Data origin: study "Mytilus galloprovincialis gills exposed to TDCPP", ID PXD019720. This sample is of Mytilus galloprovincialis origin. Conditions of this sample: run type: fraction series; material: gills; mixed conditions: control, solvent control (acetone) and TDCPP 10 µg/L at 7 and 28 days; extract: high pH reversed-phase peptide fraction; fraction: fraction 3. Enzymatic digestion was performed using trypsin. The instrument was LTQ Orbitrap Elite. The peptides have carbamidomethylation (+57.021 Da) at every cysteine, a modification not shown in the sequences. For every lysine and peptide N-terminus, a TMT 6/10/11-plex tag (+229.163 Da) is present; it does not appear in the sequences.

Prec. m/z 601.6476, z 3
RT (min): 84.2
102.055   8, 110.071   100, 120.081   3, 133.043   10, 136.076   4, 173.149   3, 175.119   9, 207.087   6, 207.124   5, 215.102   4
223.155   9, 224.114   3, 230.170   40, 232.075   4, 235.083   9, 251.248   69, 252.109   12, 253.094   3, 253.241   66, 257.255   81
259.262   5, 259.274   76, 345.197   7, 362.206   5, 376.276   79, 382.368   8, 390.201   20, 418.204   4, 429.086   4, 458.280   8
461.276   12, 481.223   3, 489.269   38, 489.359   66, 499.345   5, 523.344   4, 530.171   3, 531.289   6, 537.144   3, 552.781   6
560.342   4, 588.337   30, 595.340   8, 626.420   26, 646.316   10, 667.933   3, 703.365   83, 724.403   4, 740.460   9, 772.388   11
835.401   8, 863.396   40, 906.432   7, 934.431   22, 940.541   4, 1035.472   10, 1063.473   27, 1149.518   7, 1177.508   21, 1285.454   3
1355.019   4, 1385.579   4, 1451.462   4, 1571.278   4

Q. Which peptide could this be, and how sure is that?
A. CVVDCAENHIK
Est. probability: 0.99

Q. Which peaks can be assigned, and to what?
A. 102.055 is E immonium; 110.071 is H immonium; 133.043 is C(cam) immonium; 215.102 is internal VD; 224.114 is internal NH-CO; 230.170 is tag ion; 232.075 is internal CA; 252.109 is internal NH; 362.206 is a1; 376.276 is y1; 390.201 is b1; 461.276 is a2; 489.269 is b2; 489.359 is y2; 560.342 is a3; 588.337 is b3; 626.420 is y3; 703.365 is b4; 740.460 is y4; 835.401 is a5; 863.396 is b5; 906.432 is a6; 934.431 is b6; 940.541 is y6; 1063.473 is b7; 1149.518 is a8; 1177.508 is b8

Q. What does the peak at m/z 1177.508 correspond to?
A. Ion b8 is the peak at m/z 1177.508: the first 8 residues (CVVDCAEN), charge 1+.